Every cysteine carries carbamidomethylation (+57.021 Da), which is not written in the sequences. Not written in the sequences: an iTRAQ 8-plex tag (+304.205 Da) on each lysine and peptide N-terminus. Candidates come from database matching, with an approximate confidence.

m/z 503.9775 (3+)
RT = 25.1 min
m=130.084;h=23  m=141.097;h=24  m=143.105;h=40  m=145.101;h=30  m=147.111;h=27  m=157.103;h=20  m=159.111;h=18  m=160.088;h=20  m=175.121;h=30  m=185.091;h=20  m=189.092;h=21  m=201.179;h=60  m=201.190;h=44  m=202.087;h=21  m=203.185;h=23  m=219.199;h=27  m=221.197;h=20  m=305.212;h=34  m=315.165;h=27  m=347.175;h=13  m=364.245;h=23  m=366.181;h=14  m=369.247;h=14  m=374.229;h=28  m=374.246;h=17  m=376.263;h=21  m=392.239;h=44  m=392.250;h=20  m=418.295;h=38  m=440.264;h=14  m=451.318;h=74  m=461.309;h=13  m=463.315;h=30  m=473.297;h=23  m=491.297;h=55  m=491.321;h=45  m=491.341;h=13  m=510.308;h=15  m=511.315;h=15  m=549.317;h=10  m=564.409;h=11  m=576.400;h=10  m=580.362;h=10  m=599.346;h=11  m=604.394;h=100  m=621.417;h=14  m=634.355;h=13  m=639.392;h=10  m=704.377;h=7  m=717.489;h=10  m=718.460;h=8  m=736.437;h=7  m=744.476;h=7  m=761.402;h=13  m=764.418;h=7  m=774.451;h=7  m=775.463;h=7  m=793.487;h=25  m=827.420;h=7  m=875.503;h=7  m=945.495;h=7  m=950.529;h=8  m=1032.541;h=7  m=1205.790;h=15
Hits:
  SVLLGN(+0.98)GLK: very likely, 95%
PTMs: deamidation on N6; Chemical formula: C54[13C]14H120N16[15N]2O19; Theoretical neutral mass: 1508.9388 Da; Precursor error: -18.6 ppm; Cleavages seen: 8 of 8; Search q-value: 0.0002
Fragment ions: y1 +K 451.318; y2 +L 564.409; y3 +G 621.417; y4 +N(+0.98) 736.437; y5 +G 793.487; b1 +S 392.250; b2 +V 491.321; b3 +L 604.394; b4 +L 717.489; b2-18 473.297; a1 364.245; a2 463.315; a3 576.400

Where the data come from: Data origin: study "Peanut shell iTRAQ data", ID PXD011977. The sample was taken from Arachis hypogaea. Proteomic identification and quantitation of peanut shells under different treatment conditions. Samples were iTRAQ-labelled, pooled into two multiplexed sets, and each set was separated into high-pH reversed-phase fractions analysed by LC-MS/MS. Sample details: run type: fraction series; material: shell; extract: high-pH reversed-phase peptide fraction; itraq channels: mixed treatment conditions. Protease: trypsin. Spectra were acquired on TripleTOF 5600.